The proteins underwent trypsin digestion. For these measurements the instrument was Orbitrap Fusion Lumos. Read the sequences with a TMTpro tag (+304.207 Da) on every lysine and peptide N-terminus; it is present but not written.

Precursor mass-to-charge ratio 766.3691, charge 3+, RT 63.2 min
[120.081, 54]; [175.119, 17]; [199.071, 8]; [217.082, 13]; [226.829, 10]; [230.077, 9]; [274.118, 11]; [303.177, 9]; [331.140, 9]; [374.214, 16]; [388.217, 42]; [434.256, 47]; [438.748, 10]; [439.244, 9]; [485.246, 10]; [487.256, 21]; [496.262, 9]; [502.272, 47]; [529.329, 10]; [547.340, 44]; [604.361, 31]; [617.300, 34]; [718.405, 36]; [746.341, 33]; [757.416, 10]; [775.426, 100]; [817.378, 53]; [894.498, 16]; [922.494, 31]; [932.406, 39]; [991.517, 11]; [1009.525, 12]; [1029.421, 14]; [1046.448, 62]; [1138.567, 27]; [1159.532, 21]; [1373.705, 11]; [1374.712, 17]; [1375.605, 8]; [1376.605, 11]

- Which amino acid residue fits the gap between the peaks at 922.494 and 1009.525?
  Taking the difference yields 87.031, in agreement with serine (S), residue mass 87.032.

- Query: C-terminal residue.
  Arginine [R].

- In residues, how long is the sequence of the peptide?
  18 residues.

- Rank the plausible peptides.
  1. EIGNGFSELNDAEDQAQR [confident, 99%]

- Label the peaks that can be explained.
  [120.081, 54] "immonium F"; [175.119, 17] "y1"; [199.071, 8] "int(SE-H2O)"; [217.082, 13] "int(SE)"; [226.829, 10] "n/a"; [230.077, 9] "int(ND)"; [274.118, 11] "n/a"; [303.177, 9] "y2"; [331.140, 9] "n/a"; [374.214, 16] "y3"; [388.217, 42] "n/a"; [434.256, 47] "b1"; [438.748, 10] "n/a"; [439.244, 9] "n/a"; [485.246, 10] "y4-NH3"; [487.256, 21] "n/a"; [496.262, 9] "n/a"; [502.272, 47] "y4"; [529.329, 10] "b2-H2O"; [547.340, 44] "b2"; [604.361, 31] "b3"; [617.300, 34] "y5"; [718.405, 36] "b4"; [746.341, 33] "y6"; [757.416, 10] "b5-H2O"; [775.426, 100] "b5"; [817.378, 53] "y7"; [894.498, 16] "a6"; [922.494, 31] "b6"; [932.406, 39] "y8"; [991.517, 11] "b7-H2O"; [1009.525, 12] "b7"; [1029.421, 14] "y9-NH3"; [1046.448, 62] "y9"; [1138.567, 27] "b8"; [1159.532, 21] "y10"; [1373.705, 11] "n/a"; [1374.712, 17] "n/a"; [1375.605, 8] "y12"; [1376.605, 11] "y12 isotope"

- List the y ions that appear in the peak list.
  y1, y2, y3, y4, y5, y6, y7, y8, y9, y10 and y12.

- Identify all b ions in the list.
  b1, b2, b3, b4, b5, b6, b7 and b8.

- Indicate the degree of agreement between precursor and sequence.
  Referenced to the computed m/z of 766.3704, the error is -1.6 ppm.

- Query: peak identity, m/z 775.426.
  That peak, m/z 775.426, is b5: the first 5 residues (EIGNG), charge 1+.